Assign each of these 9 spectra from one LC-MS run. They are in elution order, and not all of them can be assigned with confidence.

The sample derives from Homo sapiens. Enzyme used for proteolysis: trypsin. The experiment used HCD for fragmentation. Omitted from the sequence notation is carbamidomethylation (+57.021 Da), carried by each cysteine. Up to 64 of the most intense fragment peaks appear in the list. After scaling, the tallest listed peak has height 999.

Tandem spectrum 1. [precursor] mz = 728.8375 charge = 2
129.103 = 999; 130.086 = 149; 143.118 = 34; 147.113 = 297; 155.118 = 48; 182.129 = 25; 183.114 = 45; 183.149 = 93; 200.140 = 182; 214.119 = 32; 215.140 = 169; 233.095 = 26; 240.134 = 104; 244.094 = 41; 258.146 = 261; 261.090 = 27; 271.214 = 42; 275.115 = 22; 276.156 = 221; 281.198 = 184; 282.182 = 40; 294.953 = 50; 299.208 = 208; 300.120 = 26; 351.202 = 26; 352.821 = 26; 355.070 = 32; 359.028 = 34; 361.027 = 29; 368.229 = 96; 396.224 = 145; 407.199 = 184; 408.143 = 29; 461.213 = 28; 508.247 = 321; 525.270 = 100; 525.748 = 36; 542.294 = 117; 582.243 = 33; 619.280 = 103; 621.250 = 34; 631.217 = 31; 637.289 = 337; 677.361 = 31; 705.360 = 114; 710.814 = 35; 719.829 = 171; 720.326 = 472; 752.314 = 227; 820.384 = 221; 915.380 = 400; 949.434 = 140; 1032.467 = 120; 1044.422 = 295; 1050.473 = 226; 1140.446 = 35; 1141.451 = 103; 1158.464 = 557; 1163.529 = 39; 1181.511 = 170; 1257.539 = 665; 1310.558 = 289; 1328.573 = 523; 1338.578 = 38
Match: KAVNEYDETMEK, very high
Theoretical neutral mass: 1455.6552 Da
Share of listed intensity explained: 90%
Backbone bonds with an ion: 11 of 11
What each peak is:
y1 +K: 147.113
y2 +E: 276.156
y3 +M: 407.199
y4 +T: 508.247
y5 +E: 637.289
y6 +D: 752.314
y7 +Y: 915.380
y8 +E: 1044.422
y9 +N: 1158.464
y10 +V: 1257.539
y11 +A: 1328.573
b2 +KA: 200.140
b3 +V: 299.208
b5 +NE: 542.294
b6 +Y: 705.360
b7 +D: 820.384
b8 +E: 949.434
b9 +T: 1050.473
b9^2: 525.748
b10 +M: 1181.511
b11 +E: 1310.558
y1-H2O: 129.103
y1-NH3: 130.086
y2-H2O: 258.146
y5-H2O: 619.280
y9-H2O: 1140.446
y9-NH3: 1141.451
b2-H2O: 182.129
b2-NH3: 183.114
b3-H2O: 281.198
b3-NH3: 282.182
b4-NH3: 396.224
b5-NH3: 525.270
b9-H2O: 1032.467
a3: 271.214
a6: 677.361
precursor-H2O^2: 719.829
precursor-NH3^2: 720.326
internal VN: 214.119
internal TM: 233.095
internal NE: 244.094
internal ME: 261.090
internal EYD: 408.143

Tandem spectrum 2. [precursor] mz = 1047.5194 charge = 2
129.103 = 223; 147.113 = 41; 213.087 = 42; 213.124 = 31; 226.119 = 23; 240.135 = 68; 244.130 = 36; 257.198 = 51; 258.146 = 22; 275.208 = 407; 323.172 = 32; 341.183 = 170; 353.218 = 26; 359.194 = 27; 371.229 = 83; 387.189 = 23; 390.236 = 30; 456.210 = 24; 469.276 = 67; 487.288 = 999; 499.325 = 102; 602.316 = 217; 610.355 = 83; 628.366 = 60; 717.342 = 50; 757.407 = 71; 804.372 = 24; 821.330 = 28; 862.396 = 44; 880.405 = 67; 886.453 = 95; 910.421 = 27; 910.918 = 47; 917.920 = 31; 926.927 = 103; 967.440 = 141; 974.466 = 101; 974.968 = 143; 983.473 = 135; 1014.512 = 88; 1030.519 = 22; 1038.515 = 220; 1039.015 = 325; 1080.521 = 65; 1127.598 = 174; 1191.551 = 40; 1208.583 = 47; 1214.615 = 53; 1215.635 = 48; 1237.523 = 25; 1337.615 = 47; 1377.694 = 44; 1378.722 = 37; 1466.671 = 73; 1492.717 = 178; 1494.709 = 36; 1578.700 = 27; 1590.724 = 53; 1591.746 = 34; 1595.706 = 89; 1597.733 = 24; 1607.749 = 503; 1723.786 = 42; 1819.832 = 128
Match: KIEKEEEQLSYDDPDKK, very high
Theoretical neutral mass: 2093.0164 Da
Share of listed intensity explained: 93%
Backbone bonds with an ion: 16 of 16
What each peak is:
y1 +K: 147.113
y2 +K: 275.208
y3 +D: 390.236
y4 +P: 487.288
y5 +D: 602.316
y6 +D: 717.342
y7 +Y: 880.405
y8 +S: 967.440
y9 +L: 1080.521
y10 +Q: 1208.583
y11 +E: 1337.615
y12 +E: 1466.671
y13 +E: 1595.706
y15^2 +EK: 926.927
y16^2 +I: 983.473
b3 +KIE: 371.229
b4 +K: 499.325
b5 +E: 628.366
b6 +E: 757.407
b7 +E: 886.453
b8 +Q: 1014.512
b9 +L: 1127.598
b10 +S: 1214.615
b11 +Y: 1377.694
b12 +D: 1492.717
b13 +D: 1607.749
b13^2: 804.372
b15 +PD: 1819.832
b15^2: 910.421
b16^2 +K: 974.466
y1-H2O: 129.103
y2-H2O: 257.198
y4-H2O: 469.276
y10-NH3: 1191.551
y13-NH3: 1578.700
y15-H2O^2: 917.920
y16-NH3^2: 974.968
b3-H2O: 353.218
b5-H2O: 610.355
b13-NH3: 1590.724
precursor-H2O^2: 1038.515
precursor-NH3^2: 1039.015
internal DP: 213.087
internal EK-H2O: 240.135
internal DK: 244.130
internal EK: 258.146
internal PDK: 341.183
internal EKE: 387.189
internal DPDK: 456.210
b15^2 M+1: 910.918

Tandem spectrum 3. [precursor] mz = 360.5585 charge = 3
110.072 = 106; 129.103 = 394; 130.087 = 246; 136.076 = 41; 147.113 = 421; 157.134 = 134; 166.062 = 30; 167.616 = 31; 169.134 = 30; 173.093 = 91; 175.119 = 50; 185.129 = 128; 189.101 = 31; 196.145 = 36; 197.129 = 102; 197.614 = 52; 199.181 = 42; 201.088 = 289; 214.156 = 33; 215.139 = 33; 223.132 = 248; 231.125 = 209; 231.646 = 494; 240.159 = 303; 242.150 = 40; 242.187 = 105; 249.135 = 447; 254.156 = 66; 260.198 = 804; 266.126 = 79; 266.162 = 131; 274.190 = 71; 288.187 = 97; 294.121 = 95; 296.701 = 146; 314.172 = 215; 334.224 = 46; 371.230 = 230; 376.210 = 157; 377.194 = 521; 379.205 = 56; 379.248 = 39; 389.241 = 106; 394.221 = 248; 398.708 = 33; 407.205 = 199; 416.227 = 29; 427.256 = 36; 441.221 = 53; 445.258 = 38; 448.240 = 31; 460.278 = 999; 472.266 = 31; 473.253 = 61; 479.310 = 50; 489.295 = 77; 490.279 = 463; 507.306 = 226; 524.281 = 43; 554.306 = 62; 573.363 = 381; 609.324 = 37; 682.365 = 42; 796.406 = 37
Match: KHQIIAELK, very high
Theoretical neutral mass: 1078.6499 Da
Share of listed intensity explained: 72%
Backbone bonds with an ion: 7 of 8
What each peak is:
y1 +K: 147.113
y2 +L: 260.198
y3 +E: 389.241
y4 +A: 460.278
y5 +I: 573.363
b2 +KH: 266.162
b3 +Q: 394.221
b3^2: 197.614
b4 +I: 507.306
b4^2: 254.156
y1-H2O: 129.103
y1-NH3: 130.087
y2-H2O: 242.187
y3-H2O: 371.230
b2-NH3: 249.135
b3-H2O: 376.210
b3-NH3: 377.194
b3-NH3^2: 189.101
b4-H2O: 489.295
b4-NH3: 490.279
a4: 479.310
internal IA-CO: 157.134
internal AE-CO: 173.093
internal IA: 185.129
internal AE: 201.088
internal QI-CO: 214.156
internal QI: 242.150
internal HQ: 266.126
internal IAE: 314.172
internal IIAE: 427.256
imm. H: 110.072

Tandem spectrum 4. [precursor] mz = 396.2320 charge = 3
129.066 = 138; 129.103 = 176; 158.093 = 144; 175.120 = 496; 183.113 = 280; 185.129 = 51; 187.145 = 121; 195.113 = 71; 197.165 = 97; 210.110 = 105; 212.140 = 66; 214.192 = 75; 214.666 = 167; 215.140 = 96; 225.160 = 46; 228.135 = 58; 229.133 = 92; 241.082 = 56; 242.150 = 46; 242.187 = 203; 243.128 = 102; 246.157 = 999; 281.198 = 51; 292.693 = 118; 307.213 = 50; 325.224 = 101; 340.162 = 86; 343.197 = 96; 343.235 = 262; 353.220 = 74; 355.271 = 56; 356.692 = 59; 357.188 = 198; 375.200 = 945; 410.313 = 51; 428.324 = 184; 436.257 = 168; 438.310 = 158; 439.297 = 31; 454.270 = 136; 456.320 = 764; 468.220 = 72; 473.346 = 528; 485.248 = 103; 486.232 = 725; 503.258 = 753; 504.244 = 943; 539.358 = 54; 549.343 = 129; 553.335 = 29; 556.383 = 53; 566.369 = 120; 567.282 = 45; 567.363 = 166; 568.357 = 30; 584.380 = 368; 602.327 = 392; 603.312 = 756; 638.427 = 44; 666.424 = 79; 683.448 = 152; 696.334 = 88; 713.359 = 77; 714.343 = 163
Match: KLTIQVQ(+0.98)EAR, high
Theoretical neutral mass: 1185.6717 Da
Share of listed intensity explained: 66%
Backbone bonds with an ion: 8 of 9
What each peak is:
y1 +R: 175.120
y2 +A: 246.157
y3 +E: 375.200
y4 +Q(+0.98): 504.244
y5 +V: 603.312
b2 +KL: 242.187
b3 +T: 343.235
b4 +I: 456.320
b5 +Q: 584.380
b5^2: 292.693
b6 +V: 683.448
y1-NH3: 158.093
y2-NH3: 229.133
y3-H2O: 357.188
y4-H2O: 486.232
y6-H2O: 713.359
y6-NH3: 714.343
b2-NH3: 225.160
b3-H2O: 325.224
b4-H2O: 438.310
b4-NH3: 439.297
b5-H2O: 566.369
b6-NH3: 666.424
a2: 214.192
a4: 428.324
a5: 556.383
internal LT-CO: 187.145
internal LT: 215.140
internal QV: 228.135
internal IQ: 242.150
internal TIQ: 343.197

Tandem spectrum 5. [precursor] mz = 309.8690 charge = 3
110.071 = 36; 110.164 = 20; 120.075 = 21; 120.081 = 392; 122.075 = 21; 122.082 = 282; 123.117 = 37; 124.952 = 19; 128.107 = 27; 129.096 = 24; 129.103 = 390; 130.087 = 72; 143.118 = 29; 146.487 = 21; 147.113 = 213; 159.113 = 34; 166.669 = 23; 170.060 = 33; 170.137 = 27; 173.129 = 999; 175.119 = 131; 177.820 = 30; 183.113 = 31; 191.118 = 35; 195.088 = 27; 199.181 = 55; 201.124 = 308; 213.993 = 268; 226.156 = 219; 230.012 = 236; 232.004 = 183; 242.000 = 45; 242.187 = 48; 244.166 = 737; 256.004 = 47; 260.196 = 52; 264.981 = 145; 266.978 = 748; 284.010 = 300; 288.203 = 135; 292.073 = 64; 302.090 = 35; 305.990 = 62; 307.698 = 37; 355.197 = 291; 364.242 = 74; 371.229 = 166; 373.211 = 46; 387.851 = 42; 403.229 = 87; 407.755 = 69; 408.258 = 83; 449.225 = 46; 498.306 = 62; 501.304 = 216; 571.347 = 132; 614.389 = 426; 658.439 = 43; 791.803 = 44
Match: ISLLKEPK, very high
Theoretical neutral mass: 926.5801 Da
Share of listed intensity explained: 51%
Backbone bonds with an ion: 7 of 7
What each peak is:
y1 +K: 147.113
y2 +P: 244.166
y3 +E: 373.211
y4 +K: 501.304
y5 +L: 614.389
y5^2: 307.698
y6^2 +L: 364.242
y7^2 +S: 407.755
b2 +IS: 201.124
y1-H2O: 129.103
y1-NH3: 130.087
y2-H2O: 226.156
y3-H2O: 355.197
b2-H2O: 183.113
a2: 173.129
internal LK: 242.187
internal LKE: 371.229

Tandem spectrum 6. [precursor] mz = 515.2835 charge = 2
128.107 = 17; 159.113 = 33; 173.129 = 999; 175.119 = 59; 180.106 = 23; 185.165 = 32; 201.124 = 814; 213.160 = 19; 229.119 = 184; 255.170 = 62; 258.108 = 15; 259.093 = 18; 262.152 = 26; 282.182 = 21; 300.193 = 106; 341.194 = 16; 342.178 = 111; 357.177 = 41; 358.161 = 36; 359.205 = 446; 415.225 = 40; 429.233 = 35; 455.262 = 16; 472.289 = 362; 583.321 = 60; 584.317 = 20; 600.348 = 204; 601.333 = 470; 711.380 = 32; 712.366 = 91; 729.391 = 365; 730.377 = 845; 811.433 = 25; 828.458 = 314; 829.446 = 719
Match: SLVEQ(+0.98)LPSR, very high
Theoretical neutral mass: 1028.5502 Da
Share of listed intensity explained: 84%
Backbone bonds with an ion: 7 of 8
What each peak is:
y1 +R: 175.119
y2 +S: 262.152
y3 +P: 359.205
y4 +L: 472.289
y5 +Q(+0.98): 601.333
y6 +E: 730.377
y7 +V: 829.446
y7^2: 415.225
b2 +SL: 201.124
b3 +V: 300.193
b4 +E: 429.233
y3-H2O: 341.194
y3-NH3: 342.178
y4-NH3: 455.262
y5-H2O: 583.321
y6-H2O: 712.366
y6-NH3^2: 357.177
y7-H2O: 811.433
b3-H2O: 282.182
a2: 173.129
internal LV-CO: 185.165
internal LV: 213.160
internal VE: 229.119
internal EQ(+0.98): 259.093
internal VEQ(+0.98): 358.161

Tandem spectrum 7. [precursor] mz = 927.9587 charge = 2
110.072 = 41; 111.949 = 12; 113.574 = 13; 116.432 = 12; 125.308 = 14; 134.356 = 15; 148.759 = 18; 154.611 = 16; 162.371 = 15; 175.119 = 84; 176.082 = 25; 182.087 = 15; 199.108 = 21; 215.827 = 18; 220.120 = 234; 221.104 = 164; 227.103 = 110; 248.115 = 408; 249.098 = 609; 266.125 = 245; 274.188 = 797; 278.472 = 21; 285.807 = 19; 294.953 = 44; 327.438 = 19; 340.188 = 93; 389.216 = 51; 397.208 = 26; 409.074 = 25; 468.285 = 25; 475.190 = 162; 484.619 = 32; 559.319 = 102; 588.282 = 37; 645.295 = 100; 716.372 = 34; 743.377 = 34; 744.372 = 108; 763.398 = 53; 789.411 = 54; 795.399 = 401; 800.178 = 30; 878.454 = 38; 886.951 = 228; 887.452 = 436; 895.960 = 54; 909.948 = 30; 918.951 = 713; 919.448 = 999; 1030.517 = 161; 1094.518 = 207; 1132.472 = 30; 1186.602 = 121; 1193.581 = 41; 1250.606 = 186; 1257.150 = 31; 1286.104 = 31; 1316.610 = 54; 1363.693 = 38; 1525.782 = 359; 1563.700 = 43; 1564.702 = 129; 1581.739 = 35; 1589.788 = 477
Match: QHPELGVGM(+15.99)TTEGIDVR, very high
Theoretical neutral mass: 1853.8942 Da
Share of listed intensity explained: 80%
Backbone bonds with an ion: 10 of 16
What each peak is:
y1 +R: 175.119
y2 +V: 274.188
y3 +D: 389.216
y5 +GI: 559.319
y7 +TE: 789.411
y10 +GM(+15.99)T: 1094.518
y11 +V: 1193.581
y12 +G: 1250.606
y13 +L: 1363.693
y15 +PE: 1589.788
y15^2: 795.399
b2 +QH: 266.125
b15: 1581.739
y10-CH4SO: 1030.517
y12-CH4SO: 1186.602
y15-CH4SO: 1525.782
y15-CH4SO^2: 763.398
b2-H2O: 248.115
b2-NH3: 249.098
b4-NH3: 475.190
b5-NH3: 588.282
b6-NH3: 645.295
b7-NH3: 744.372
b15-NH3: 1564.702
precursor-CH4SO^2: 895.960
precursor-H2O^2: 918.951
precursor-NH3^2: 919.448
internal PE-CO: 199.108
internal PE: 227.103
internal PEL: 340.188
internal PELG: 397.208
imm. H: 110.072

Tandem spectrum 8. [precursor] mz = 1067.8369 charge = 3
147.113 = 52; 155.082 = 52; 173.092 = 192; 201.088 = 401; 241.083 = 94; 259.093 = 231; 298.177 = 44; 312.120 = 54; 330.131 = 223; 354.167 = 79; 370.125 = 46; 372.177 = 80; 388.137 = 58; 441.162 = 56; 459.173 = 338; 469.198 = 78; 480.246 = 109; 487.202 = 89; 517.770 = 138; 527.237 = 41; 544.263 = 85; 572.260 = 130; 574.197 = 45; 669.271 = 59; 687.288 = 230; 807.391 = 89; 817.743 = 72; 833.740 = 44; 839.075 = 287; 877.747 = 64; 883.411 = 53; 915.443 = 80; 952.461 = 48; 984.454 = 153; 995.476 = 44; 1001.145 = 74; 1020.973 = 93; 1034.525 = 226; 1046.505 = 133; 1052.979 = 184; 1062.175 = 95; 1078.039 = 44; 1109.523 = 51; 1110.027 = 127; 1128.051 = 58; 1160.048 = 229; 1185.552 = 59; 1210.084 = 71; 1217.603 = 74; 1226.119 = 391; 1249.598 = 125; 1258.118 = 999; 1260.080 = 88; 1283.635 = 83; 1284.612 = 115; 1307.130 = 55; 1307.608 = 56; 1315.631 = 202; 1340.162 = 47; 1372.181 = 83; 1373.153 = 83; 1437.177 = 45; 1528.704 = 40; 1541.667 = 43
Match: AEEELDPVTLHNQALMNM(+15.99)DARPTEGFEK, low; or AEEELDPVTLHNQALM(+15.99)NMDARPTEGFEK, low
The fragments leave the site open.
What each peak is, assuming the first:
y1 +K: 147.113
y4 +GFE: 480.246
y7 +PTE: 807.391
y9 +AR: 1034.525
y9^2: 517.770
y13: 1541.667
y18^2: 1052.979
y19^2 +L: 1109.523
y20^2 +T: 1160.048
y22^2 +PV: 1258.118
y23^2 +D: 1315.631
y24^2 +L: 1372.181
y26^3 +EE: 1001.145
b2 +AE: 201.088
b3 +E: 330.131
b4 +E: 459.173
b5 +L: 572.260
b6 +D: 687.288
b8 +PV: 883.411
b9 +T: 984.454
y20-CH4SO^2: 1128.051
y22-CH4SO^2: 1226.119
y22-NH3^2: 1249.598
y23-NH3^2: 1307.130
y24-CH4SO^2: 1340.162
b3-H2O: 312.120
b4-H2O: 441.162
b6-H2O: 669.271
a2: 173.092
a5: 544.263
precursor-CH4SO^3: 1046.505
precursor-NH3^3: 1062.175
internal EE-H2O: 241.083
internal EE: 259.093
internal PVT: 298.177
internal EEL-H2O: 354.167
internal EEE-H2O: 370.125
internal EEL: 372.177
internal EEE: 388.137
internal EELD: 487.202
y19^2 M+1: 1110.027

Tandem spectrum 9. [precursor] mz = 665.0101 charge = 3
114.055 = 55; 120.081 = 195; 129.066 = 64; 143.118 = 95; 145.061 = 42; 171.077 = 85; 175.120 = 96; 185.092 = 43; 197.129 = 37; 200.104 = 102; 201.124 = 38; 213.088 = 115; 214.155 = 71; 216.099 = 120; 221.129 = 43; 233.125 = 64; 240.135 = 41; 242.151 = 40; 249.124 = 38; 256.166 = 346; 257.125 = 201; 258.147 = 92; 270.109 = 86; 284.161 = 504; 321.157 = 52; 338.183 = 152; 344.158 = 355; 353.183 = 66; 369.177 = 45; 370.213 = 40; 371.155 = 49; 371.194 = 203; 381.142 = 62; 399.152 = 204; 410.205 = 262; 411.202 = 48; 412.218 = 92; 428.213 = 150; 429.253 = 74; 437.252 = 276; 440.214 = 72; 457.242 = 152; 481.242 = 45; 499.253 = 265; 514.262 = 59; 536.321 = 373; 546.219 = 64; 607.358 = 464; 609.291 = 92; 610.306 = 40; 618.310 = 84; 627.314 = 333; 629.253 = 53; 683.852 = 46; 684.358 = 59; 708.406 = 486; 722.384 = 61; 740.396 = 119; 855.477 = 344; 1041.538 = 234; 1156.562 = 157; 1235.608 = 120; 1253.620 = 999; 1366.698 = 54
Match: (+42.01)-AGLSGAQIPDGEFTAVVYR, very high
Theoretical neutral mass: 1991.9953 Da
Share of listed intensity explained: 89%
Backbone bonds with an ion: 17 of 18
What each peak is:
y1 +R: 175.120
y2 +Y: 338.183
y3 +V: 437.252
y4 +V: 536.321
y5 +A: 607.358
y6 +T: 708.406
y7 +F: 855.477
y9 +GE: 1041.538
y10 +D: 1156.562
y11 +P: 1253.620
y12 +I: 1366.698
y12^2: 683.852
b1 +(+42.01)-A: 114.055
b2 +G: 171.077
b3 +L: 284.161
b4 +S: 371.194
b5 +G: 428.213
b6 +A: 499.253
b7 +Q: 627.314
b8 +I: 740.396
y2-NH3: 321.157
y11-H2O: 1235.608
y11-H2O^2: 618.310
b4-H2O: 353.183
b5-H2O: 410.205
b6-H2O: 481.242
b8-H2O: 722.384
a3: 256.166
internal GA: 129.066
internal SG: 145.061
internal PD-CO: 185.092
internal AQ: 200.104
internal LS: 201.124
internal PD: 213.088
internal QI-CO: 214.155
internal SGA: 216.099
internal FT-CO: 221.129
internal GLS-H2O: 240.135
internal QI: 242.151
internal FT: 249.124
internal GAQ: 257.125
internal GLS: 258.147
internal PDG: 270.109
internal SGAQ: 344.158
internal PDGE: 399.152
internal PDGEF: 546.219
imm. F: 120.081
y12^2 M+1: 684.358